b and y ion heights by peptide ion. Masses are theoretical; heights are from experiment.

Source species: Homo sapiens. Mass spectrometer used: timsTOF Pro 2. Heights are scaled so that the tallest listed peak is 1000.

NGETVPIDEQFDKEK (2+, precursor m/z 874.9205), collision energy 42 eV
(276.155, 329) y2,(301.114, 619) b3,(402.162, 368) b4
(404.250, 245) y3,(501.230, 387) b5,(519.277, 181) y4
(666.346, 155) y5,(711.367, 84) b7,(794.404, 155) y6
(923.447, 406) y7,(955.437, 84) b9,(1038.474, 142) y8
(1151.558, 77) y9,(1230.564, 77) b11,(1248.611, 1000) y10
(1347.679, 77) y11,(1448.727, 65) y12,(1577.769, 155) y13
(1602.728, 65) b14

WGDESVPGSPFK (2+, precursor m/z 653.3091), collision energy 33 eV
(244.108, 74) b2,(294.181, 79) y2,(359.135, 66) b3
(391.234, 162) y3,(478.266, 169) y4,(488.178, 94) b4
(535.287, 12) y5,(575.210, 34) b5,(632.340, 1000) y6
(674.278, 28) b6,(731.409, 100) y7,(818.441, 262) y8
(947.483, 60) y9,(1062.510, 55) y10,(1119.532, 141) y11
(1159.505, 34) b11

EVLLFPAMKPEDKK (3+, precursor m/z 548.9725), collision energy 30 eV
(342.202, 625) b3,(455.286, 135) b4,(473.755, 458) y8++
(522.281, 1000) y9++,(595.816, 417) y10++,(616.330, 510) y5
(628.341, 281) b11++,(875.466, 229) y7,(946.503, 104) y8
(1043.555, 271) y9

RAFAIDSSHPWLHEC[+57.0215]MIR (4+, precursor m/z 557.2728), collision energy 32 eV
(375.214, 228) b3,(423.191, 342) y6++,(446.251, 1000) b4
(493.246, 526) b9++,(559.335, 500) b5,(579.274, 518) y4
(621.300, 333) y9++,(634.812, 202) b11++,(674.362, 491) b6
(691.354, 404) b12++,(708.317, 675) y5,(761.394, 281) b7
(845.376, 535) y6,(848.426, 333) b8,(958.460, 96) y7

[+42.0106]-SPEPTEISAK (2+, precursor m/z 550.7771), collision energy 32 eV
(147.113, 701) y1,(227.103, 667) b2,(356.145, 1000) b3
(745.409, 530) y7,(796.372, 581) b7,(874.452, 453) y8
(954.441, 188) b9

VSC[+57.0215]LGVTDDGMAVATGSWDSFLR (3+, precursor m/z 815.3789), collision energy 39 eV
(288.203, 380) y2,(347.138, 876) b3,(435.271, 190) y3
(460.222, 636) b4,(484.235, 645) y8++,(517.244, 405) b5
(522.303, 256) y4,(534.759, 331) y9++,(570.278, 339) y10++
(616.312, 430) b6,(637.330, 512) y5,(823.410, 876) y6
(910.442, 752) y7,(947.414, 355) b9,(967.463, 975) y8
(1004.435, 620) b10,(1068.511, 339) y9,(1135.476, 455) b11
(1139.548, 1000) y10,(1206.513, 273) b12,(1238.616, 91) y11
(1305.581, 91) b13,(1309.654, 298) y12,(1612.742, 91) y15

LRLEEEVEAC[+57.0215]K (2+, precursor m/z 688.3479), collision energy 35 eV
(307.143, 446) y2,(378.181, 1000) y3,(507.223, 533) y4
(512.319, 239) b4,(606.292, 674) y5,(641.362, 413) b5
(735.334, 435) y6,(770.404, 533) b6,(869.473, 489) b7
(993.419, 489) y8,(998.515, 511) b8,(1069.552, 652) b9
(1106.503, 163) y9,(1229.583, 283) b10

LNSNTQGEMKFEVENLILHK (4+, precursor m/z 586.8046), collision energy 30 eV
(284.172, 963) y2,(312.216, 370) y5++,(397.256, 444) y3
(510.340, 729) y4,(547.814, 457) y9++,(621.348, 123) y10++
(623.424, 309) y5,(737.467, 333) y6,(750.916, 148) y12++
(804.372, 271) b14++,(843.948, 593) y14++,(866.509, 309) y7
(907.977, 123) y15++,(958.501, 136) y16++,(965.578, 580) y8
(1015.522, 1000) y17++,(1094.620, 271) y9,(1241.689, 284) y10

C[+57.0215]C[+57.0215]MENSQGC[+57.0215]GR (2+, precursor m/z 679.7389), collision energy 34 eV
(321.069, 689) b2,(392.171, 611) y3,(449.193, 1000) y4
(452.109, 800) b3,(577.251, 767) y5,(581.152, 511) b4
(664.283, 755) y6,(695.195, 111) b5,(778.326, 956) y7
(782.227, 411) b6,(907.369, 511) y8,(1038.409, 667) y9
(1198.440, 233) y10

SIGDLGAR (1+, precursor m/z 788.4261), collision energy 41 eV
(258.145, 328) b3,(373.172, 185) b4,(416.262, 1000) y4
(531.289, 38) y5,(543.277, 193) b6,(588.310, 155) y6
(614.314, 117) b7

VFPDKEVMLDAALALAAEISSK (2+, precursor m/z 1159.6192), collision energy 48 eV
(434.261, 983) y4,(587.319, 767) b5,(705.378, 200) y7
(716.361, 1000) b6,(815.430, 583) b7,(889.499, 417) y9
(1002.583, 367) y10,(1059.554, 167) b9,(1073.620, 867) y11
(1144.657, 833) y12,(1245.618, 333) b11,(1259.684, 617) y13
(1372.768, 550) y14

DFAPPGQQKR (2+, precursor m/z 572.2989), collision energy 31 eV
(263.103, 133) b2,(334.140, 103) b3,(431.193, 177) b4
(431.272, 27) y3,(528.245, 139) b5,(559.331, 120) y4
(616.353, 587) y5,(713.405, 1000) y6,(810.458, 818) y7
(881.495, 57) y8

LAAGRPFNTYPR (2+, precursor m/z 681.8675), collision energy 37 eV
(650.326, 1000) y5,(797.394, 125) y6,(894.447, 625) y7
(928.500, 550) b9,(1091.563, 725) b10,(1188.616, 125) b11

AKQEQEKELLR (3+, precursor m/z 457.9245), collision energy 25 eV
(329.716, 270) y5++,(401.287, 252) y3,(421.722, 369) b7++
(458.267, 748) y7++,(522.788, 676) y8++,(530.330, 1000) y4
(586.817, 667) y9++,(650.865, 441) y10++,(658.425, 252) y5
(1044.568, 198) y8